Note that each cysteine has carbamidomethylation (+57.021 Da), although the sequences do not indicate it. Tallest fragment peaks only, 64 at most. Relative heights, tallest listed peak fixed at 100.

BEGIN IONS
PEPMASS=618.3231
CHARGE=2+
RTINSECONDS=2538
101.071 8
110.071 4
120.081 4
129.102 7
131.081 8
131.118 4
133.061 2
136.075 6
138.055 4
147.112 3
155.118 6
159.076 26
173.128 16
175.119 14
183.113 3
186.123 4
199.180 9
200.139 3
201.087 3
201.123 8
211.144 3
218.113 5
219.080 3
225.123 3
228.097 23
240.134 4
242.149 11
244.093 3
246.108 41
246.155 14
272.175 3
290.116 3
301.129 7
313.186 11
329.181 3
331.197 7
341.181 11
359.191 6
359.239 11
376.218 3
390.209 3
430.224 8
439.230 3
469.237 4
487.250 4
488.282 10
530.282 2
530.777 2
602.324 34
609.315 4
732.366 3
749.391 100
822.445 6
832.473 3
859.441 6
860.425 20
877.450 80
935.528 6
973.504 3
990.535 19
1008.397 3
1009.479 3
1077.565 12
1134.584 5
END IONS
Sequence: TGSLQFNEIAR (secure)
Modifications: none
Precursor error: +0.8 ppm
Bond coverage: 10 of 10
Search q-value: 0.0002
Protein: Gelsolin-like protein 1 (LOC116300249, A0A6P8I8P5)
Residues: 283-293
Precursor neutral mass: 1234.632 Da
Order not fixed by the main ion series: none
Peak identities: Imm-Q (101.071); Imm-F (120.081); a2 (131.081); b2 (159.076); internal SL-CO (173.128); y1 (175.119); internal SL-H2O (183.113); internal SL (201.123); a3 (218.113); b3-H2O (228.097); internal LQ (242.149); internal NE (244.093); b3 (246.108); y2 (246.155); internal SLQ (329.181); a4 (331.197); b4-H2O (341.181); b4 (359.191); y3 (359.239); y7-H2O(2+) (430.224); y7(2+) (439.230); b5-H2O (469.237); b5 (487.250); y4 (488.282); y9-H2O(2+) (530.282); y9-NH3(2+) (530.777); y5 (602.324); p-H2O(2+) (609.315); y6-NH3 (732.366); y6 (749.391); y7-H2O (859.441); y7-NH3 (860.425); y7 (877.450); y8-NH3 (973.504); y8 (990.535); y9 (1077.565); y10 (1134.584)

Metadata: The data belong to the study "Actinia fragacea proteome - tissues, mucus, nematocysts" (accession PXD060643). Biological source: Actinia fragacea. The sample: material: nematocysts; extract: SDT buffer protein extract, trypsin digest. Protease: trypsin. Source instrument: Q Exactive HF.